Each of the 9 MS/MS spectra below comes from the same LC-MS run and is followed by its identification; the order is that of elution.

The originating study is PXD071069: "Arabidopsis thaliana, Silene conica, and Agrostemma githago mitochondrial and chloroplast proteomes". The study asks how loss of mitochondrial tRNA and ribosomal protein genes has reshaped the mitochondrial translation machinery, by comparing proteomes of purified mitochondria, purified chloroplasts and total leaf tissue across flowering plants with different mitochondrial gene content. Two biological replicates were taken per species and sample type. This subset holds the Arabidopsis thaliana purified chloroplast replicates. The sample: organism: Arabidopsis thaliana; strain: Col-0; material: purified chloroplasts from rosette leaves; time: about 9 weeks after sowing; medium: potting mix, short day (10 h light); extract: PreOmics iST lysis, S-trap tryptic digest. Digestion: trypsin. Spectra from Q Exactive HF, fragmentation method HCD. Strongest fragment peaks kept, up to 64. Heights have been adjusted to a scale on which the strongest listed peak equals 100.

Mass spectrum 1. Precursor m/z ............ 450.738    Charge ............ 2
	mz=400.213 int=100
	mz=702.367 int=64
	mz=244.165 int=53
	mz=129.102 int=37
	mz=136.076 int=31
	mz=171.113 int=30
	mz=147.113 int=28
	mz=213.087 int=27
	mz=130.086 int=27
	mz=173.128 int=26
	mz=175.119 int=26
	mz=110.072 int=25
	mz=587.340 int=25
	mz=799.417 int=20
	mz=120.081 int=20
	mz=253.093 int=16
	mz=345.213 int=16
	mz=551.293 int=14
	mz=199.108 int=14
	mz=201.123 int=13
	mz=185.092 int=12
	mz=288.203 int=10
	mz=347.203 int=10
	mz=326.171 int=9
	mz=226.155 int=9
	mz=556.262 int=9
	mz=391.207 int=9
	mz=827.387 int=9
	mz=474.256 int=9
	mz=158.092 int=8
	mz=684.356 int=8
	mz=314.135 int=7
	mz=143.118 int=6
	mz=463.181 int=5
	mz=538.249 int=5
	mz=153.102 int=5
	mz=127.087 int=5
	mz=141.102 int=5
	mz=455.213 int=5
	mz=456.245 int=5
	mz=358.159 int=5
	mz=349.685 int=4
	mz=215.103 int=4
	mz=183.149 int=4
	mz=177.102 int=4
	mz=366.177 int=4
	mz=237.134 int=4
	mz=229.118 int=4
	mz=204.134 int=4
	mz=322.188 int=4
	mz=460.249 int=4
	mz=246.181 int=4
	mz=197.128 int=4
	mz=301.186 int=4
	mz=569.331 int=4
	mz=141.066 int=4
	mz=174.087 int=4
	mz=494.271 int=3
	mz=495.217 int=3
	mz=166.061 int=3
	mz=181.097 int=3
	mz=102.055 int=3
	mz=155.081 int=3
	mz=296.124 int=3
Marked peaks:
mz,ion
147.113,y1
244.165,y2
345.213,y3
474.256,y4
587.340,y5
702.367,y6
799.417,y7
400.213,y7++
199.108,b2
314.135,b3
556.262,b5
129.102,y1-H2O
130.086,y1-NH3
226.155,y2-H2O
456.245,y4-H2O
229.118,y4-NH3++
569.331,y5-H2O
684.356,y6-H2O
391.207,y7-H2O++
181.097,b2-H2O
296.124,b3-H2O
538.249,b5-H2O
171.113,a2
185.092,int(PD-CO)
213.087,int(PD)
326.171,int(PDL)
358.159,int(DLE)
455.213,int(PDLE)
102.055,imm. E
Best hit: TPDLETPK, 99%

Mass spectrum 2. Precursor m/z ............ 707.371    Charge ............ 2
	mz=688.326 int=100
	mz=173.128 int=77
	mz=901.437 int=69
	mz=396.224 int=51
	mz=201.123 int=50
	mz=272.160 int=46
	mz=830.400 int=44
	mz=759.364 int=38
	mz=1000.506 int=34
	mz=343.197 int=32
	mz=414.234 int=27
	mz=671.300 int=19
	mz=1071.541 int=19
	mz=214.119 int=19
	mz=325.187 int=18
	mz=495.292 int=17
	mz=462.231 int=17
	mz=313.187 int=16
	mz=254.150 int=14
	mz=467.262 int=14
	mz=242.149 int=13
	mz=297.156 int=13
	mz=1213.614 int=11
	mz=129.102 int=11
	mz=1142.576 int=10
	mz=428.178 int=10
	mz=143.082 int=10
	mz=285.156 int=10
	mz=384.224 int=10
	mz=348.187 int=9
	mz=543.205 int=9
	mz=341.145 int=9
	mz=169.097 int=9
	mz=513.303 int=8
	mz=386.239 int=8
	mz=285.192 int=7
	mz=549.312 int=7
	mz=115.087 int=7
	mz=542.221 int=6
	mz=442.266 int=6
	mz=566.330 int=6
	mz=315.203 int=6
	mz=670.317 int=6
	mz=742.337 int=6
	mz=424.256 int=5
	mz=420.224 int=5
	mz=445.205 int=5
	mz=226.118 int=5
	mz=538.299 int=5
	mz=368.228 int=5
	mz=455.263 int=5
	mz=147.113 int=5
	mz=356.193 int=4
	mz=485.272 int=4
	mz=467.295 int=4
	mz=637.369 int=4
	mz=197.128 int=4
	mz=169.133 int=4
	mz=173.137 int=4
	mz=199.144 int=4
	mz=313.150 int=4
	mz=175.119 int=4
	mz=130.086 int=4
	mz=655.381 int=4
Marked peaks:
mz,ion
147.113,y1
348.187,y3
462.231,y4
688.326,y6
759.364,y7
830.400,y8
901.437,y9
1000.506,y10
1071.541,y11
1142.576,y12
1213.614,y13
201.123,b2
272.160,b3
343.197,b4
414.234,b5
513.303,b6
655.381,b8
129.102,y1-H2O
130.086,y1-NH3
445.205,y4-NH3
670.317,y6-H2O
671.300,y6-NH3
742.337,y7-NH3
254.150,b3-H2O
325.187,b4-H2O
396.224,b5-H2O
495.292,b6-H2O
566.330,b7-H2O
637.369,b8-H2O
173.128,a2
315.203,a4
386.239,a5
115.087,int(AA-CO)
143.082,int(AA)
169.097,int(AP)
214.119,int(AAA)
242.149,int(VAA)
313.187,int(VAAA)
341.145,int(PEN)
428.178,int(PENS)
542.221,int(PENSN)
Best hit: TVAAAVAAAPENSNK, 99%

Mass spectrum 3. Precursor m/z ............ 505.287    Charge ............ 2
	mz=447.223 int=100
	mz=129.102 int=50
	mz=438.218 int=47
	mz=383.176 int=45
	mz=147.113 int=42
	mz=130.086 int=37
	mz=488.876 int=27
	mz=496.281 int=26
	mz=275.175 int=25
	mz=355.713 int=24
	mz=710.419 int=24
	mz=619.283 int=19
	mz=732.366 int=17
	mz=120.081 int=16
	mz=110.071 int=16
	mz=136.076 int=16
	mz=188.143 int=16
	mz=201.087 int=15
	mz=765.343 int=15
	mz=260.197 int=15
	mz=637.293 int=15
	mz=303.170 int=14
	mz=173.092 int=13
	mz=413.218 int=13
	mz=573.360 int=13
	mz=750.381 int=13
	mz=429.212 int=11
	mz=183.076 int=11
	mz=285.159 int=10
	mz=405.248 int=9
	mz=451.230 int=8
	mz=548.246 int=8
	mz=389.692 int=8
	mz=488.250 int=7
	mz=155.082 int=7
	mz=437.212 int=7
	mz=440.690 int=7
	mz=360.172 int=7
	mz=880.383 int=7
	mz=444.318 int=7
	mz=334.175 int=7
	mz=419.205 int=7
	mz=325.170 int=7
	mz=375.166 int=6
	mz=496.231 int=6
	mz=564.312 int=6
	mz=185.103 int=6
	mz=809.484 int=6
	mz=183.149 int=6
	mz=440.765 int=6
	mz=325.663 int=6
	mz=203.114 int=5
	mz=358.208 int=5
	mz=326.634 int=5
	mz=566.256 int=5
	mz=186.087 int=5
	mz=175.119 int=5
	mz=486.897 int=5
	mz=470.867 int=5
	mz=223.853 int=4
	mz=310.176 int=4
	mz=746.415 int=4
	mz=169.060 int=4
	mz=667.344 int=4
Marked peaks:
mz,ion
147.113,y1
260.197,y2
444.318,y4
573.360,y5
710.419,y6
355.713,y6++
809.484,y7
405.248,y7++
440.765,y8++
201.087,b2
437.212,b4
566.256,b5
637.293,b6
750.381,b7
129.102,y1-H2O
130.086,y1-NH3
183.076,b2-H2O
419.205,b4-H2O
548.246,b5-H2O
619.283,b6-H2O
732.366,b7-H2O
173.092,a2
496.281,p-H2O++
451.230,int(HEAL)
110.071,imm. H
Best hit: EAVHEALLK, 99%

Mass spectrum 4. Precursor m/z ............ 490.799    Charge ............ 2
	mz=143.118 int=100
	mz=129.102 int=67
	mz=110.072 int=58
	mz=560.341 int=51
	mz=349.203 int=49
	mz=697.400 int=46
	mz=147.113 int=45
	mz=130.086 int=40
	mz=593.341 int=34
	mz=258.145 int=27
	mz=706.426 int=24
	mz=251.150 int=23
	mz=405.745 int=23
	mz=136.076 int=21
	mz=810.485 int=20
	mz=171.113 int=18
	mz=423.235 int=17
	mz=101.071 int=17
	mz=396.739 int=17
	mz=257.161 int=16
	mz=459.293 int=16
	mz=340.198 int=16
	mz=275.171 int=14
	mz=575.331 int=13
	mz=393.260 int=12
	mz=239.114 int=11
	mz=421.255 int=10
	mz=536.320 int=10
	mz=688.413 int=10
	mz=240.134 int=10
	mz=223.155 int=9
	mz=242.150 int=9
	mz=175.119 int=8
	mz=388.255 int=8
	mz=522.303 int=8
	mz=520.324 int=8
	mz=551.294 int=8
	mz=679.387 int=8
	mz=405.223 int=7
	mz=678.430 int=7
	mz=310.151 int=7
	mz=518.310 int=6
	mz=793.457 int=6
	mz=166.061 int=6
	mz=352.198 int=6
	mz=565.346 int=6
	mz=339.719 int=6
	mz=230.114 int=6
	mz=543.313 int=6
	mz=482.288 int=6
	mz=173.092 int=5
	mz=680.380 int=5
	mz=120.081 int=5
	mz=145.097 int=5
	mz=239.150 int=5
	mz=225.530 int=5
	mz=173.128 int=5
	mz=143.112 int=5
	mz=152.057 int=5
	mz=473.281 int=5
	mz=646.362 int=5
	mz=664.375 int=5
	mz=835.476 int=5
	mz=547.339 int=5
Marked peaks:
mz,ion
147.113,y1
275.171,y2
388.255,y3
459.293,y4
560.341,y5
697.400,y6
349.203,y6++
810.485,y7
405.745,y7++
171.113,b2
421.255,b4
522.303,b5
593.341,b6
706.426,b7
129.102,y1-H2O
130.086,y1-NH3
257.161,y2-H2O
258.145,y2-NH3
543.313,y5-NH3
679.387,y6-H2O
680.380,y6-NH3
340.198,y6-H2O++
793.457,y7-NH3
396.739,y7-H2O++
575.331,b6-H2O
688.413,b7-H2O
143.118,a2
393.260,a4
565.346,a6
678.430,a7
482.288,p-NH3++
145.097,int(TA-CO)
173.092,int(TA)
223.155,int(LH-CO)
239.114,int(HT)
242.150,int(LQ)
251.150,int(LH)
310.151,int(HTA)
352.198,int(LHT)
423.235,int(LHTA)
101.071,imm. Q
110.072,imm. H
Best hit: GILHTALQK, 99%

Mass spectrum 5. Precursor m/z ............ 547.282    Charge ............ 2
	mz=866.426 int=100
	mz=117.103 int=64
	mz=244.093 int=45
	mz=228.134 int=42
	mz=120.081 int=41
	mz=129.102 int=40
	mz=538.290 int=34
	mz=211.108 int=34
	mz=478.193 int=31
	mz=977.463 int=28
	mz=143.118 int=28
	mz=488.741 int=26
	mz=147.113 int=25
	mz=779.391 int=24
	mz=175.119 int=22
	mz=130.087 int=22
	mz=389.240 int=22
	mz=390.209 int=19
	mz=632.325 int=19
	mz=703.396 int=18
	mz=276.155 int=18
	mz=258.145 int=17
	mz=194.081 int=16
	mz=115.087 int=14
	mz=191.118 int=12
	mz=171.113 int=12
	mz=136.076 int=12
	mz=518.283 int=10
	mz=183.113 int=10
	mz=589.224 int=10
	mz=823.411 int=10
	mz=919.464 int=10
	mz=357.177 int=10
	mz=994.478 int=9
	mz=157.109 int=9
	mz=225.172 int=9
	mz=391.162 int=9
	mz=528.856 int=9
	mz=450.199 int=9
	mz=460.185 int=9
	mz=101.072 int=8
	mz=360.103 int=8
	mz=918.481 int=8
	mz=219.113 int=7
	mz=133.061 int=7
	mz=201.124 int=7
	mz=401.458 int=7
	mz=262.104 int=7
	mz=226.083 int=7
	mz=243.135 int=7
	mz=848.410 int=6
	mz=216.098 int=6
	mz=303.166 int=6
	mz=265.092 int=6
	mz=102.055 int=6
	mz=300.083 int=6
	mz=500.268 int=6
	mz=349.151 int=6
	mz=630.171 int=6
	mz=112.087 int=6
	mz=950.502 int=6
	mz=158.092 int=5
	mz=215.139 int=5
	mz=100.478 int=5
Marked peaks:
mz,ion
147.113,y1
276.155,y2
389.240,y3
518.283,y4
632.325,y5
779.391,y6
866.426,y7
994.478,y8
228.134,b2
129.102,y1-H2O
130.087,y1-NH3
258.145,y2-H2O
500.268,y4-H2O
848.410,y7-H2O
977.463,y8-NH3
488.741,y8-H2O++
211.108,b2-NH3
215.139,int(EL-CO)
216.098,int(QS)
226.083,int(NE-H2O)
243.135,int(EL)
244.093,int(NE)
349.151,int(SFN)
357.177,int(NEL)
391.162,int(FNE)
478.193,int(SFNE)
101.072,imm. Q
102.055,imm. E
120.081,imm. F
Best hit: VQSFNELEK, 99%

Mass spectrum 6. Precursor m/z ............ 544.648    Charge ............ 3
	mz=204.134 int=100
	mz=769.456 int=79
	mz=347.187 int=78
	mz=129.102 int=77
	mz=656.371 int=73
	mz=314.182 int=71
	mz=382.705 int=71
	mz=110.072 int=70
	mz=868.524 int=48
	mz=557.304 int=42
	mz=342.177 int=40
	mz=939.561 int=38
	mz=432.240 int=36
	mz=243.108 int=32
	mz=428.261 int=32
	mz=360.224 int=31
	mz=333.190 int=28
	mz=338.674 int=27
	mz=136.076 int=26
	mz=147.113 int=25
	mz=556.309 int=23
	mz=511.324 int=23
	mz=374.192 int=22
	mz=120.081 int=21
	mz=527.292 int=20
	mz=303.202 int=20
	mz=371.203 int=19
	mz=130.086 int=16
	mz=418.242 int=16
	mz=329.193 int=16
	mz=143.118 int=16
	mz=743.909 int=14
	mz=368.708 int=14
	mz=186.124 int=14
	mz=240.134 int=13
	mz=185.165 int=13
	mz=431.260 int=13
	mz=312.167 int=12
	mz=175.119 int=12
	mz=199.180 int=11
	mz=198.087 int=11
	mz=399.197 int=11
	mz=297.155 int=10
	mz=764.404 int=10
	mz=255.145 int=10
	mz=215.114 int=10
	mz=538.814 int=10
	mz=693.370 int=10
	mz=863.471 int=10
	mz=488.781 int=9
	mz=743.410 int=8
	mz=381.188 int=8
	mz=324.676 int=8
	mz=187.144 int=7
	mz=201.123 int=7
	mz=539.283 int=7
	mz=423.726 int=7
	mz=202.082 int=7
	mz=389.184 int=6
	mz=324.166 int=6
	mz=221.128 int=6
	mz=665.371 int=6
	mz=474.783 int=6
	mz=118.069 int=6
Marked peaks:
mz,ion
175.119,y1
329.193,y3
428.261,y4
557.304,y5
656.371,y6
769.456,y7
868.524,y8
939.561,y9
538.814,y10++
556.309,b5
693.370,b6
347.187,b6++
764.404,b7
382.705,b7++
863.471,b8
432.240,b8++
488.781,b9++
255.145,y2-NH3
312.167,y3-NH3
743.410,y14-H2O++
743.909,y14-NH3++
240.134,b2-NH3
120.081,b2-H2O++
539.283,b5-NH3
338.674,b6-NH3++
374.192,b7-NH3++
423.726,b8-NH3++
665.371,a6
110.072,imm. H
Best hit: KQEGLHAVIVEVGPR, 99%

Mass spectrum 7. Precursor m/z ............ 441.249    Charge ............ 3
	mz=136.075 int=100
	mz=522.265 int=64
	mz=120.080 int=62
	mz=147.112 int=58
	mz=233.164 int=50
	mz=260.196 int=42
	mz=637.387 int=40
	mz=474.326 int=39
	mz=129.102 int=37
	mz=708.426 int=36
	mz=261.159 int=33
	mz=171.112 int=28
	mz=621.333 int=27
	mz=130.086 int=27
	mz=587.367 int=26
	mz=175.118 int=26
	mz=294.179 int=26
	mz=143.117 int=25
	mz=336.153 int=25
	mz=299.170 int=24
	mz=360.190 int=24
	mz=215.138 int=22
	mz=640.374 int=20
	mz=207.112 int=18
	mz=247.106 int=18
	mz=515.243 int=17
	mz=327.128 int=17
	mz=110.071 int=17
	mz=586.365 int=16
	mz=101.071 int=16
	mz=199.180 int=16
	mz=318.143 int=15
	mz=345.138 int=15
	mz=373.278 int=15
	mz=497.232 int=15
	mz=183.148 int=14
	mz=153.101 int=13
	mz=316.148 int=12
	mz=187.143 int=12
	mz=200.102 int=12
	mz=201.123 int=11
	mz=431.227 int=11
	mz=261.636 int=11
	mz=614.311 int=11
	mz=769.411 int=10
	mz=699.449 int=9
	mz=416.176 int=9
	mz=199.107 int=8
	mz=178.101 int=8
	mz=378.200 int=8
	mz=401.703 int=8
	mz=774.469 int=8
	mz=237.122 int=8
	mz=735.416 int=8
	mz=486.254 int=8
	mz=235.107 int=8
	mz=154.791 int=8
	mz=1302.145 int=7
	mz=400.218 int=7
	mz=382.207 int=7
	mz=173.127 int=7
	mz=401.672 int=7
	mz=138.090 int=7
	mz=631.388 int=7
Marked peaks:
mz,ion
147.112,y1
260.196,y2
373.278,y3
187.143,y3++
474.326,y4
637.387,y5
708.426,y6
171.112,b2
299.170,b3
400.218,b4
515.243,b5
614.311,b6
129.102,y1-H2O
130.086,y1-NH3
153.101,b2-H2O
382.207,b4-H2O
497.232,b5-H2O
143.117,a2
316.148,int(TDV)
318.143,int(AYT-H2O)
327.128,int(QTD-H2O)
336.153,int(AYT)
345.138,int(QTD)
360.190,int(YTL-H2O)
378.200,int(YTL)
416.176,int(AQTD)
101.071,imm. Q
136.075,imm. Y
Best hit: VAQTDVAYTLIK, 99%

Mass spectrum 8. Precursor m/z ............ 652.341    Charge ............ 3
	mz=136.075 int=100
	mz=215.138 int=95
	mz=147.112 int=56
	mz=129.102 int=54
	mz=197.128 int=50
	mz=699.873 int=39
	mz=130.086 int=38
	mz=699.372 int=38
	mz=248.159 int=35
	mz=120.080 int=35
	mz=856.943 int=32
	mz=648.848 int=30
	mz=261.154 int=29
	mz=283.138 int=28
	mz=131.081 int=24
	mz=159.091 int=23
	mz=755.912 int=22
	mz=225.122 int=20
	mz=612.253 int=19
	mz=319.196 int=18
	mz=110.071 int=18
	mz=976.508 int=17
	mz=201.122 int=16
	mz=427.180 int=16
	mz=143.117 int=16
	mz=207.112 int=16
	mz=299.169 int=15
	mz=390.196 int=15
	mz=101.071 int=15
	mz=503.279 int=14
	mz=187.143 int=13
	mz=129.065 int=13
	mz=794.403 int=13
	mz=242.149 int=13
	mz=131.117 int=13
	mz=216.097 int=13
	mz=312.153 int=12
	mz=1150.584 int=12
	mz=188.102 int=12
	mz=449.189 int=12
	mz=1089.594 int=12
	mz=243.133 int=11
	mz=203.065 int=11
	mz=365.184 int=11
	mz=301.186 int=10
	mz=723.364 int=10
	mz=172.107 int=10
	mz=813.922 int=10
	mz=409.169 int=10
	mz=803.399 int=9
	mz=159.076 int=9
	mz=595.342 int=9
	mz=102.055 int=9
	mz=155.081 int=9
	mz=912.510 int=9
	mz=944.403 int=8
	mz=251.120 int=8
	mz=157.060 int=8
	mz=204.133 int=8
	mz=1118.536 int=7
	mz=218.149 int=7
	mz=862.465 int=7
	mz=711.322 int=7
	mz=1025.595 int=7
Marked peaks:
mz,ion
147.112,y1
248.159,y2
319.196,y3
595.342,y5
648.848,y11++
699.372,y12++
755.912,y13++
856.943,y15++
243.133,b2
129.102,y1-H2O
130.086,y1-NH3
301.186,y3-H2O
225.122,b2-H2O
312.153,b3-H2O
427.180,b4-H2O
102.055,a1
215.138,a2
131.081,int(TG-CO)
155.081,int(GP)
159.076,int(TG)
201.122,int(IS)
203.065,int(SD)
136.075,imm. Y
699.873,y12++ iso1
Best hit: EISDITGPYRIDYLATK, 99%

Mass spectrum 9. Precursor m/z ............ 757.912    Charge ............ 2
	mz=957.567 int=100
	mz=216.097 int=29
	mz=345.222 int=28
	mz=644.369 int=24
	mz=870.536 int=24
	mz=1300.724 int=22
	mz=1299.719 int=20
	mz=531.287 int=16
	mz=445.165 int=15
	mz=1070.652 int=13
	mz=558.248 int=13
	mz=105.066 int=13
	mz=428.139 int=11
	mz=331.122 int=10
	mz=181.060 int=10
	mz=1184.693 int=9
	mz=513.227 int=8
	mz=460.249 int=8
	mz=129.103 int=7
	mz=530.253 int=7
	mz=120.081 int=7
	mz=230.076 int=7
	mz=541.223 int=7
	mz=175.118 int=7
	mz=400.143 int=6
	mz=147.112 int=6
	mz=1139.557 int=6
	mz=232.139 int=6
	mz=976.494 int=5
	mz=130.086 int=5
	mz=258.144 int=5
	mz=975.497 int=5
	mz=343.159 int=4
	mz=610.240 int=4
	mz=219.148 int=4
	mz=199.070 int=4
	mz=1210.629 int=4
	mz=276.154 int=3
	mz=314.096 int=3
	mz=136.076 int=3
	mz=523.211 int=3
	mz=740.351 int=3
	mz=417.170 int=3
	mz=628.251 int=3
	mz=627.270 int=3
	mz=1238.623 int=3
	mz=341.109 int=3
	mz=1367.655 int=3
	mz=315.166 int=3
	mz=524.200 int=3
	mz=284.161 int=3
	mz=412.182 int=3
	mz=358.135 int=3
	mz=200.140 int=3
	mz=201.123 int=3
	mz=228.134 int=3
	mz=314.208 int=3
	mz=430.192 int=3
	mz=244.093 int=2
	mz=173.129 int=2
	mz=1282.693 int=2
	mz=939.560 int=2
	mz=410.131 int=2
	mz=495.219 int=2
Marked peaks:
mz,ion
175.118,y1
232.139,y2
345.222,y3
460.249,y4
531.287,y5
644.369,y6
870.536,y8
957.567,y9
1070.652,y10
1184.693,y11
1299.719,y12
216.097,b2
331.122,b3
445.165,b4
558.248,b5
939.560,y9-H2O
1282.693,y12-NH3
199.070,b2-NH3
314.096,b3-NH3
428.139,b4-NH3
541.223,b5-NH3
627.270,b6-H2O
628.251,b6-NH3
740.351,b7-H2O
417.170,a4
530.253,a5
173.129,int(IS-CO)
200.140,int(NI-CO)
201.123,int(IS)
228.134,int(NI)
230.076,int(DN)
244.093,int(QD)
314.208,int(ISI)
315.166,int(NIS)
343.159,int(DNI)
358.135,int(QDN)
430.192,int(DNIS)
1300.724,y12 iso1
Best hit: SQDNISIIIADLGR, 99%